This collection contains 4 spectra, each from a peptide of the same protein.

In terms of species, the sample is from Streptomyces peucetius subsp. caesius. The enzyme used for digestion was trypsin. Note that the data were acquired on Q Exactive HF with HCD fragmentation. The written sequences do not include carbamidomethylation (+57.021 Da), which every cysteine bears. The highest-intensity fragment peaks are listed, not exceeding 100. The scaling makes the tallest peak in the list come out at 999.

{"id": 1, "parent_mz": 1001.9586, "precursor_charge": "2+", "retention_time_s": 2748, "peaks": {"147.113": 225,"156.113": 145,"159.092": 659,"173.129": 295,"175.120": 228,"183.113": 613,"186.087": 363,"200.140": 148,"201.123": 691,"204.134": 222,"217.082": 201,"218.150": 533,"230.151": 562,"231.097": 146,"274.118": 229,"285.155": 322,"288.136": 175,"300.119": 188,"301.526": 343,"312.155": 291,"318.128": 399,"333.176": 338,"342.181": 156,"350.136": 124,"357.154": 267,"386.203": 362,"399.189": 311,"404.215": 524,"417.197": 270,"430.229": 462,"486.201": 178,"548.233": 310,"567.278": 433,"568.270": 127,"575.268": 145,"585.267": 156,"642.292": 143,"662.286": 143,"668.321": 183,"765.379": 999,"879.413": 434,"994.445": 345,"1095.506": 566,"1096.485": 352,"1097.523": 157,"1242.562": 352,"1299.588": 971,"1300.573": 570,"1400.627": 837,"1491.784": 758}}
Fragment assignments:
147.113,y1 +K
218.150,y2 +A
333.176,y3 +D
404.215,y4 +A
567.278,y5 +Y
668.321,y6 +T
765.379,y7 +P
879.413,y8 +N
994.445,y9 +D
1095.506,y10 +T
1242.562,y11 +F
1299.588,y12 +G
1400.627,y13 +T
201.123,b2 +VT
417.197,b4 +ES
200.140,y2-H2O
386.203,y4-H2O
183.113,b2-H2O
312.155,b3-H2O
399.189,b4-H2O
585.267,b5-H2O
173.129,a2
217.082,int. ES
231.097,int. TE
274.118,int. SW
288.136,int. WT
300.119,int. TES-H2O
318.128,int. TES
350.136,int. YAD
548.233,int. PTYAD
159.092,Imm-W
Potential peptides:
1. VTESWTGFTDNPTYADAK, 99%

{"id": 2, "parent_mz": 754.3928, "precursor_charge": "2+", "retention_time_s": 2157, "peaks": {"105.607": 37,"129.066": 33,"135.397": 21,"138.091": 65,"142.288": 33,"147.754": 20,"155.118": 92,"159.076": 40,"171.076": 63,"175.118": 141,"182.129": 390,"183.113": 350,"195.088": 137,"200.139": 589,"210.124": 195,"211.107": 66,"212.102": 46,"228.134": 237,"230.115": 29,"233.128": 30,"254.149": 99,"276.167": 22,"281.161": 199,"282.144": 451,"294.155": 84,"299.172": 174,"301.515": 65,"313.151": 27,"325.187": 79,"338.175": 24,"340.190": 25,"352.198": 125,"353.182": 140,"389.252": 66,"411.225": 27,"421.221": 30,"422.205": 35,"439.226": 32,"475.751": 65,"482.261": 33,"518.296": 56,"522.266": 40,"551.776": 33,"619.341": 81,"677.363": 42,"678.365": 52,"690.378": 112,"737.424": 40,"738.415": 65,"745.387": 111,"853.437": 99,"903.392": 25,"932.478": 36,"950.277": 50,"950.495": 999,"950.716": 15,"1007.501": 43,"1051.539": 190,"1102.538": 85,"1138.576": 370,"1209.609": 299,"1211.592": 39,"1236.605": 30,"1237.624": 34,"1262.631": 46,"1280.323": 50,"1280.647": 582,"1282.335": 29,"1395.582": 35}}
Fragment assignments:
175.118,y1 +R
276.167,y2 +T
389.252,y3 +L
518.296,y4 +E
619.341,y5 +T
690.378,y6 +A
853.437,y7 +Y
950.495,y8 +P
475.751,y8^2
1051.539,y9 +T
1138.576,y10 +S
1209.609,y11 +A
1280.647,y12 +A
228.134,b2 +QV
299.172,b3 +A
932.478,y8-H2O
1262.631,y12-H2O
210.124,b2-H2O
211.107,b2-NH3
281.161,b3-H2O
282.144,b3-NH3
352.198,b4-H2O
353.182,b4-NH3
439.226,b5-H2O
200.139,a2
745.387,p-H2O^2
159.076,int. AS
212.102,int. AAS-H2O
230.115,int. AAS
Potential peptides:
1. QVAASTPYATELTR, 99%

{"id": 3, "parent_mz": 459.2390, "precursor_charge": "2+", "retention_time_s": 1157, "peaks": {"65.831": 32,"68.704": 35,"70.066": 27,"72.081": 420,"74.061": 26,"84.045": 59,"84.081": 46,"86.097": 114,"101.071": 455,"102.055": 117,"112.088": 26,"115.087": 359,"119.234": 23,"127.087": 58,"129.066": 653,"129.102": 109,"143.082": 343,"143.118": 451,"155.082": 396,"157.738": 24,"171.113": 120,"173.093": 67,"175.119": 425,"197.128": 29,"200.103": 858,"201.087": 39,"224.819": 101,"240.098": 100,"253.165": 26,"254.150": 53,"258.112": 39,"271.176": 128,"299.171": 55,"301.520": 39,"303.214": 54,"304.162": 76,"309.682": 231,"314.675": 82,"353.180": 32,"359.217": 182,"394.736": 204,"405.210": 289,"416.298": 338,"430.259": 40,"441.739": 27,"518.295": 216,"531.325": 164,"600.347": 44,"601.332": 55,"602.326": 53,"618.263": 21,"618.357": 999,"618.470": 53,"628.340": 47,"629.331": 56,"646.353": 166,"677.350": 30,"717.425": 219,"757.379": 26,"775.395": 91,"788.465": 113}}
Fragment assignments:
175.119,y1 +R
304.162,y2 +E
405.210,y3 +T
518.295,y4 +L
646.353,y5 +Q
775.395,y6 +E
143.082,b2 +AA
628.340,y5-H2O
629.331,y5-NH3
314.675,y5-H2O^2
757.379,y6-H2O
115.087,a2
74.061,Imm-T
84.045,Imm-E-H2O
86.097,Imm-L/I
101.071,Imm-Q
102.055,Imm-E
112.088,Imm-R-NH3
Potential peptides:
1. AAEQLTER, 99%

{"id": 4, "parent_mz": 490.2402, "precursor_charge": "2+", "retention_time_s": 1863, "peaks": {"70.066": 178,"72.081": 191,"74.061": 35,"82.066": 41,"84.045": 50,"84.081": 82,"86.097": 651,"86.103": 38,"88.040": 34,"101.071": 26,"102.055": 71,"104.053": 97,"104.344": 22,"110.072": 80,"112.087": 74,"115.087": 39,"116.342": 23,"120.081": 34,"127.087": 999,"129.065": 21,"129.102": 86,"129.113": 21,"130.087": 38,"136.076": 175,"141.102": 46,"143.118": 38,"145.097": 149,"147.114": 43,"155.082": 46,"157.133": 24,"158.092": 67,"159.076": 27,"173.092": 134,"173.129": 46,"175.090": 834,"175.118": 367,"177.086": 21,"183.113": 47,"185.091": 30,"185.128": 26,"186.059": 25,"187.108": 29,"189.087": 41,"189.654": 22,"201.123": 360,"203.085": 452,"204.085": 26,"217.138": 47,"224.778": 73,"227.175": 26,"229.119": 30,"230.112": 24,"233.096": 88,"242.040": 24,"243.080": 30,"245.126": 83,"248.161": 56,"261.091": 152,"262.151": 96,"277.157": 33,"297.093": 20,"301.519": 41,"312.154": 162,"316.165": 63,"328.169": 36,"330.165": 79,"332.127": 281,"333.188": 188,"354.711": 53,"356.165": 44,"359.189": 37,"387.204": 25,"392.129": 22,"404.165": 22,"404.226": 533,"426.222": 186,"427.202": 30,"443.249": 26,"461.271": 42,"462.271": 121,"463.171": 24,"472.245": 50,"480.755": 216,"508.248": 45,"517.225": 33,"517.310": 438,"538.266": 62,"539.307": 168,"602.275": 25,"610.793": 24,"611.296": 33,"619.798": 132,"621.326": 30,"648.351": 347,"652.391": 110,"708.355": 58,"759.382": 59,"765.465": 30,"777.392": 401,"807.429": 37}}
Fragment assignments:
175.118,y1 +R
262.151,y2 +S
333.188,y3 +A
404.226,y4 +A
517.310,y5 +I
648.351,y6 +M
777.392,y7 +E
203.085,b2 +AM
332.127,b3 +E
463.171,b4 +M
158.092,y1-NH3
245.126,y2-NH3
316.165,y3-NH3
387.204,y4-NH3
759.382,y7-H2O
175.090,a2
157.133,int. IA-CO
159.076,int. AS
185.128,int. IA
230.112,int. AAS
233.096,int. ME-CO
243.080,int. ME-H2O
261.091,int. ME
392.129,int. MEM
84.045,Imm-E-H2O
86.097,Imm-L/I
102.055,Imm-E
104.053,Imm-M
112.087,Imm-R-NH3
129.113,Imm-R
Potential peptides:
1. AMEMIAASR, 99%
Looks chimeric with: TAVSIMETK [z=2] - y1 147.114, b2 173.092, y2 248.161, y4 508.248, y5 621.326, y6 708.355, y7 807.429

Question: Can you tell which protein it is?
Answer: ATP synthase gamma chain (atpG, A0ABY6IES3).

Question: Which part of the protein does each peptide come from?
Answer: AMEMIAASR (24-32), QVAASTPYATELTR (39-52), AAEQLTER (99-106), VTESWTGFTDNPTYADAK (134-151).

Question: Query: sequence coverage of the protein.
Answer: 16% of the sequence (49 out of 305 residues).